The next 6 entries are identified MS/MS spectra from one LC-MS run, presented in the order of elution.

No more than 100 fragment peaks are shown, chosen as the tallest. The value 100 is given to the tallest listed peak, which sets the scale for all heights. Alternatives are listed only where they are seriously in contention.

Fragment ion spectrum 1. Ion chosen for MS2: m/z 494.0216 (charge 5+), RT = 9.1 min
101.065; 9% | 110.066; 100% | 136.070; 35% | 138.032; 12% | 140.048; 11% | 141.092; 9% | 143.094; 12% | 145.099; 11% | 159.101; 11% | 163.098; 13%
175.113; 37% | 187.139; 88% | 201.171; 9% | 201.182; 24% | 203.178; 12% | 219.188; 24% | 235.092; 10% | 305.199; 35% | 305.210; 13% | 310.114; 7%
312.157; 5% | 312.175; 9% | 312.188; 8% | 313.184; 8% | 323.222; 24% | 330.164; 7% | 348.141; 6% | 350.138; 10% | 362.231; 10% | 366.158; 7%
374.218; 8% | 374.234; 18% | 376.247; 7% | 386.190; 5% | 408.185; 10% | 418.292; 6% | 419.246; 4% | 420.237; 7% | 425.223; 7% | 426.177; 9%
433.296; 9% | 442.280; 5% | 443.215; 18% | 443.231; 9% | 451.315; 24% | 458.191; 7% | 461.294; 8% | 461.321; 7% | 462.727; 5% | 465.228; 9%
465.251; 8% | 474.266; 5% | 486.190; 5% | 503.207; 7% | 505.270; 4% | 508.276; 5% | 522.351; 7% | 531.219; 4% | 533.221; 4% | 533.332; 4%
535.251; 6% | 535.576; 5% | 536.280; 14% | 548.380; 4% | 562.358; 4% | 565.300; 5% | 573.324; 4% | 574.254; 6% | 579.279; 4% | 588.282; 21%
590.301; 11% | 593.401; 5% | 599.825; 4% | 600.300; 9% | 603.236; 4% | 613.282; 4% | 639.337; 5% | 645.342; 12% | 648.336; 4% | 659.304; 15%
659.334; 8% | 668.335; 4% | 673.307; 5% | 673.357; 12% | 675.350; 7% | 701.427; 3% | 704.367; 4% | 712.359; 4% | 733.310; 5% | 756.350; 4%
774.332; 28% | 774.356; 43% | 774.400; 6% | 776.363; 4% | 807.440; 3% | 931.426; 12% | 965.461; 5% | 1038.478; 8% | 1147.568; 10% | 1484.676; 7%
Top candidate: (itraq8)-C(cam)AHHNNHHDGFMNFMHR [0.90]
Formula: C97[13C]7H148N37[15N]O27S3 | Theoretical neutral mass: 2465.0743 Da | Mass error: -1.1 ppm | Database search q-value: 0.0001 | From protein: Catalase (Ahy_A08g037744, A0A445BRP0) | Location: 369-385
Annotation: 312.175 y2, 443.215 y3, 465.251 b1, 536.280 b2, 462.727 b5^2, 1038.478 b6, 588.282 b7^2, 1484.676 b10, 579.279 b7-H2O^2, 508.276 a2, 645.342 a3

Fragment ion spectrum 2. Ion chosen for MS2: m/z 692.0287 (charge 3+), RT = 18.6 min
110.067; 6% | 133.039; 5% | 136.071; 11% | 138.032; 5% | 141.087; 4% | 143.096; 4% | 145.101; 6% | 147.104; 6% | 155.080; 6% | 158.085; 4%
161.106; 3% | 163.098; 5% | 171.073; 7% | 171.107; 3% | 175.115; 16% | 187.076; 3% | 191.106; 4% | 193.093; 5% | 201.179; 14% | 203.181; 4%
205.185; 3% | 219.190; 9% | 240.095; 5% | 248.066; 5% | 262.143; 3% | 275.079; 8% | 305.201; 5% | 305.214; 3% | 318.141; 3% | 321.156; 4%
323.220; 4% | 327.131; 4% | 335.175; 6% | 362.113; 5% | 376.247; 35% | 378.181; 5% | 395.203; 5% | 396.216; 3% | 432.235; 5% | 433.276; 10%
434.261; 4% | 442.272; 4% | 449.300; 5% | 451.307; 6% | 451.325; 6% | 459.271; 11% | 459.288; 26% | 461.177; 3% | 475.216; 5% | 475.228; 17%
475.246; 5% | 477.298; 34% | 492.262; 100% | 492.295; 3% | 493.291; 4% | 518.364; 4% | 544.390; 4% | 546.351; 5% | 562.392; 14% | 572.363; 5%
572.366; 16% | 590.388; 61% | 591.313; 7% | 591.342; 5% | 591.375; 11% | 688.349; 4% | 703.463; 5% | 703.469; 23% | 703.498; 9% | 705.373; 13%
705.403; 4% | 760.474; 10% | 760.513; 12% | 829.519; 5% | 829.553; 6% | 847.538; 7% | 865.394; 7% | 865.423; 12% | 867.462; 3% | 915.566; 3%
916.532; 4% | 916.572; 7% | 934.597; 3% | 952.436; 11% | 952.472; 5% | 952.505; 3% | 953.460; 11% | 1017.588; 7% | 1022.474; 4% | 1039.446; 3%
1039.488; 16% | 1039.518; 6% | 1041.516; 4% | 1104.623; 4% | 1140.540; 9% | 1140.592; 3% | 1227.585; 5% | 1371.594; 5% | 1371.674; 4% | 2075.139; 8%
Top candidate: (itraq8)-ATLIGSSTSSC(cam)NVPGYR [0.99]
Formula: C80[13C]7H144N25[15N]O30S | Theoretical neutral mass: 2073.0468 Da | Mass error: +8.4 ppm | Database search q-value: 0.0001
Annotation: 395.203 y3, 492.262 y4, 591.313 y5, 705.373 y6, 865.394 y7, 952.436 y8, 1039.446 y9, 1371.594 y13, 376.247 b1, 477.298 b2, 590.388 b3, 703.463 b4, 760.474 b5, 321.156 y2-NH3, 378.181 y3-NH3, 475.228 y4-NH3, 688.349 y6-NH3, 459.288 b2-H2O, 572.366 b3-H2O, 829.519 b6-H2O, 916.532 b7-H2O, 1017.588 b8-H2O, 1104.623 b9-H2O, 449.300 a2, 562.392 a3, 155.080 internal-PG, 275.079 internal-C(cam)N, 362.113 internal-SC(cam)N, 461.177 internal-SC(cam)NV, 305.214 cleaved tag

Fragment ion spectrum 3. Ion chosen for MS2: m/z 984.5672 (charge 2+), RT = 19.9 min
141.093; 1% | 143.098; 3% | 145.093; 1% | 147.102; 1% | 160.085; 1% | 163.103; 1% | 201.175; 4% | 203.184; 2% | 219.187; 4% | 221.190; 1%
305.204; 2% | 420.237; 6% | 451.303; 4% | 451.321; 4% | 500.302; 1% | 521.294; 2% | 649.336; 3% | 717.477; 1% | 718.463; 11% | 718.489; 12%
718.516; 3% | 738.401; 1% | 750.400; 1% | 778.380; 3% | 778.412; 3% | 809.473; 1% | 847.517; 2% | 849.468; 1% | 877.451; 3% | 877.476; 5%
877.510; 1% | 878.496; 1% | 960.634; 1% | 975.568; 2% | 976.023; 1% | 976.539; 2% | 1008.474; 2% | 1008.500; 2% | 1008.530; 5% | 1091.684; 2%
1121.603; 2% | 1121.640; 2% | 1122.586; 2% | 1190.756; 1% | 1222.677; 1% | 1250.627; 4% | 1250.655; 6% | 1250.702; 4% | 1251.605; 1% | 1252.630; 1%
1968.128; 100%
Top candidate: (itraq8)-DTQEVMLEPGLK(itraq8) [0.99]
Formula: C72[13C]14H146N20[15N]2O27S | Theoretical neutral mass: 1967.0859 Da | Mass error: +17.2 ppm | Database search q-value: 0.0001
Annotation: 451.321 y1, 718.489 y4, 847.517 y5, 420.237 b1, 521.294 b2, 649.336 b3, 778.380 b4, 877.451 b5, 1008.500 b6, 1121.603 b7, 1250.627 b8, 750.400 a4, 849.468 a5, 976.023 p-NH3^2

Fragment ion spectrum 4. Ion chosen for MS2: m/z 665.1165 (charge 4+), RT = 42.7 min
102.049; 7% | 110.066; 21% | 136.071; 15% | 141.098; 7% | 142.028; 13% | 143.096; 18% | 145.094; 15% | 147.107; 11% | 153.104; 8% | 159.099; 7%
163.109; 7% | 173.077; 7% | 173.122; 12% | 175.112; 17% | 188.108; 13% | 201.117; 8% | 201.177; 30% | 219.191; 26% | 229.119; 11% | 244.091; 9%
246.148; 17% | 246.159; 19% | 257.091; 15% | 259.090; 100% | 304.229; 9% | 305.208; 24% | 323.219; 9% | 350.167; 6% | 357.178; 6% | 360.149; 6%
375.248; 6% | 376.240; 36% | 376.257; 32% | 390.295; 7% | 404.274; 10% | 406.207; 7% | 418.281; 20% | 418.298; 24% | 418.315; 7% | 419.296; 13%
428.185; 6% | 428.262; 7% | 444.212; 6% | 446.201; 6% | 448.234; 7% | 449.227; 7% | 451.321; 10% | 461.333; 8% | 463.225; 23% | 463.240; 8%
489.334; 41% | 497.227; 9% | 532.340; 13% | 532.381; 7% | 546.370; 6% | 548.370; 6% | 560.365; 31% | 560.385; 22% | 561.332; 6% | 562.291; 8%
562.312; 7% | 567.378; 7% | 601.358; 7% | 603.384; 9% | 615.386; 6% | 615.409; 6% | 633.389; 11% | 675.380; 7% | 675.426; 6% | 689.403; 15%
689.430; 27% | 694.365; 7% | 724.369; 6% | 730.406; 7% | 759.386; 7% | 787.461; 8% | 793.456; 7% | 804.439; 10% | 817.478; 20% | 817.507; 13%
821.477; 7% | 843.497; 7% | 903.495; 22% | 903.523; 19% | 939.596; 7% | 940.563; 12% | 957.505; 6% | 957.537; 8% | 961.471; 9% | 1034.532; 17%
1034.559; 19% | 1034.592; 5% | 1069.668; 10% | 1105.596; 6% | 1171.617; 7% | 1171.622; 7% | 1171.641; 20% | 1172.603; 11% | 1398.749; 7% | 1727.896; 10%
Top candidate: (itraq8)-ALAEAGLTVENIHMVEIVGSGSR [0.99]
Formula: C107[13C]7H193N32[15N]O37S | Theoretical neutral mass: 2656.4161 Da | Mass error: +7.8 ppm | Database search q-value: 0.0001 | From protein: Uncharacterized protein (Ahy_A07g037359, A0A445CIH8)
Annotation: 406.207 y4, 463.225 y5, 562.291 y6, 675.380 y7, 903.495 y9, 1034.532 y10, 1727.896 y16, 376.257 b1, 489.334 b2, 560.365 b3, 689.403 b4, 817.478 b6, 446.201 y5-NH3, 461.333 a2, 532.381 a3

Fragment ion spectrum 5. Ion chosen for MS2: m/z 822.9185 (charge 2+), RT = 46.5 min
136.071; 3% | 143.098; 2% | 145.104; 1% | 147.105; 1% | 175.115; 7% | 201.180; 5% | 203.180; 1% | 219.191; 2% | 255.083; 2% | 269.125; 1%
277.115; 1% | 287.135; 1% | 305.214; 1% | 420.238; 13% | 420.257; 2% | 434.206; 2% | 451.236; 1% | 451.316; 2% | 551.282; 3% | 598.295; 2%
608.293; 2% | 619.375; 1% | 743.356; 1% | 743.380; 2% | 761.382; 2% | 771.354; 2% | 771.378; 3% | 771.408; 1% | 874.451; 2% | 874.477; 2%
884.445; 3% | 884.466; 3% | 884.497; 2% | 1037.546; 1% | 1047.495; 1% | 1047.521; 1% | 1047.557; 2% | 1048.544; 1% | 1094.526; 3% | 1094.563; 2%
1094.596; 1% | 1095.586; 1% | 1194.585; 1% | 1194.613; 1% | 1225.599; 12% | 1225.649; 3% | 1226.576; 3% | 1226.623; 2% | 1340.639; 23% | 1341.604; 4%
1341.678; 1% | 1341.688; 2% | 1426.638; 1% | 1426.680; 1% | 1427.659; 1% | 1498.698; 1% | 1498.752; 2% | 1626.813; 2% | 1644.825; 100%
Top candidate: (itraq8)-DMGYLYFFER [0.90]
Formula: C71[13C]7H109N16[15N]O20S | Theoretical neutral mass: 1643.7961 Da | Mass error: +16.0 ppm | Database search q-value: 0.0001
Annotation: 451.236 y3, 598.295 y4, 874.451 y6, 1094.526 y8, 420.238 b1, 551.282 b2, 608.293 b3, 771.354 b4, 884.445 b5, 1047.521 b6, 1194.585 b7, 287.135 y2-NH3, 434.206 y3-NH3, 743.356 y5-H2O, 305.214 cleaved tag

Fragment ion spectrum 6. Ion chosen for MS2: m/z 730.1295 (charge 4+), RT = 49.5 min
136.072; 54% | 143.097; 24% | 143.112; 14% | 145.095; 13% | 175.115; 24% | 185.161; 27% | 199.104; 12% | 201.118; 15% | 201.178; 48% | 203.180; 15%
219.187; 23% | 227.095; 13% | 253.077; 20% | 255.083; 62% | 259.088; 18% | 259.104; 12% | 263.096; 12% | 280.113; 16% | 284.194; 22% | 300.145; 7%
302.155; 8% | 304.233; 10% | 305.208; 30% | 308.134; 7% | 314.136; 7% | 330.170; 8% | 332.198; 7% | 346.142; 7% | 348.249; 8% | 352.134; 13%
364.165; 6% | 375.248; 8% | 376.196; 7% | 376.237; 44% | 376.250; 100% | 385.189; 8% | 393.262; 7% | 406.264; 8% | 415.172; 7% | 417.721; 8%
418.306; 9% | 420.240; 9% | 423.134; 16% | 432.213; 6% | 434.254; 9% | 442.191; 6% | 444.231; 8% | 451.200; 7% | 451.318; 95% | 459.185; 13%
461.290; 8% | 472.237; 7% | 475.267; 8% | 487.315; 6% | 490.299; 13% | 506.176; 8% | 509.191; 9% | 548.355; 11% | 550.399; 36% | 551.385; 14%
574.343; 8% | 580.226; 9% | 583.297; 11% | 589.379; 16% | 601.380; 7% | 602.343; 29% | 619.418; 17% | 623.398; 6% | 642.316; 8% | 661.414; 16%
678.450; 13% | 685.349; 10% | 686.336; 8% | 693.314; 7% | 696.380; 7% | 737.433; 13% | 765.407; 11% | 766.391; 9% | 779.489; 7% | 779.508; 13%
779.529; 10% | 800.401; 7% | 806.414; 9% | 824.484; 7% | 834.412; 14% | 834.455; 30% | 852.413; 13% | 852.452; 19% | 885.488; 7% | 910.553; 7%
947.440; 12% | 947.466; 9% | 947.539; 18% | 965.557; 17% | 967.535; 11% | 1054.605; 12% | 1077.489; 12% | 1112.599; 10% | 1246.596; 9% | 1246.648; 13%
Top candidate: (itraq8)-APEYSLFDTC(cam)FDLSGMTQVK(itraq8) [0.90]
Formula: C116[13C]14H201N29[15N]2O40S2 | Theoretical neutral mass: 2916.4499 Da | Mass error: +13.4 ppm | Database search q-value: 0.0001 | From protein: Peptidase A1 domain-containing protein (Ahy_B02g057577, A0A445ACL8) | Location: 159-178
Annotation: 451.318 y1, 678.450 y3, 779.489 y4, 1054.605 y7, 376.250 b1, 602.343 b3, 765.407 b4, 852.452 b5, 1112.599 b7, 661.414 y3-NH3, 475.267 y6-H2O^2, 348.249 a1, 574.343 a3, 423.134 internal-C(cam)FD

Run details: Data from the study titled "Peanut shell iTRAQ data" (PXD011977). The sample analysed here came from Arachis hypogaea. Sample conditions: run type: fraction series; material: shell; extract: high-pH reversed-phase peptide fraction; itraq channels: mixed treatment conditions. Digestion of the proteins employed trypsin. Note that the instrument was TripleTOF 5600.